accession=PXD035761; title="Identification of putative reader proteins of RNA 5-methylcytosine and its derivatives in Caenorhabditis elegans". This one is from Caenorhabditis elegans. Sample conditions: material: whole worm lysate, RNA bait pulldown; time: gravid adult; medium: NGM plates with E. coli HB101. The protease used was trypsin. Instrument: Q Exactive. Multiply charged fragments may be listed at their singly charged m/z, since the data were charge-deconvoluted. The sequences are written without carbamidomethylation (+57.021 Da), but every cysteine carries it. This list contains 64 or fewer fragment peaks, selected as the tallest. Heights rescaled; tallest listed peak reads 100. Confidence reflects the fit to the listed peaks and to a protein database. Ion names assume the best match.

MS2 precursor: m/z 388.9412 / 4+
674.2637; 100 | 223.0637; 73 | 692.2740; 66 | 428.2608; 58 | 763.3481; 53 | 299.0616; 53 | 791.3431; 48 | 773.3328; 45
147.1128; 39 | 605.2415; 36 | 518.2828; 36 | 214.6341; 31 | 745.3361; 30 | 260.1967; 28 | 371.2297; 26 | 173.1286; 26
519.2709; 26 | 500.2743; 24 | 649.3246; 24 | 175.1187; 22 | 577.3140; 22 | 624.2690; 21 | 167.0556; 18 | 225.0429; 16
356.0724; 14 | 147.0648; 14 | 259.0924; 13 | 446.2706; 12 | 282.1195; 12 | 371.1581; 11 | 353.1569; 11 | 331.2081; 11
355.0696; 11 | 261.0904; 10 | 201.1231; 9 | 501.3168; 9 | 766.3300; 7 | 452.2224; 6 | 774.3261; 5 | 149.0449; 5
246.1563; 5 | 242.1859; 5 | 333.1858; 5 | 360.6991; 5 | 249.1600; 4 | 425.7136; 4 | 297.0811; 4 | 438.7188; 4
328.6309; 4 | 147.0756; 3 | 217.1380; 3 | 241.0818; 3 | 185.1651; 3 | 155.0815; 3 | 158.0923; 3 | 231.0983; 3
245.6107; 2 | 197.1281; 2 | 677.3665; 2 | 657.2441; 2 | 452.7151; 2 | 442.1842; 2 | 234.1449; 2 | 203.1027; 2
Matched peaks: 147.1128 is y1 +K, 260.1967 is y2 +I, 518.2828 is y4 +EE, 649.3246 is y5 +M, 245.6107 is b4++, 605.2415 is b5 +D, 692.2740 is b6 +S, 791.3431 is b7 +V, 452.7151 is b8++ +L, 242.1859 is y2-H2O, 371.2297 is y3-H2O, 500.2743 is y4-H2O, 371.1581 is b3-H2O, 674.2637 is b6-H2O, 773.3328 is b7-H2O, 763.3481 is a7, 231.0983 is internal EE-CO, 241.0818 is internal EE-H2O, 259.0924 is internal EE, 261.0904 is internal ME, 353.1569 is internal NHT
Top hit: HNHTDSVLMEEIK - 99%
Protein match: 26S proteasome non-ATPase regulatory subunit 1 (rpn-2, Q18115)
Measured neutral mass: 1551.736 Da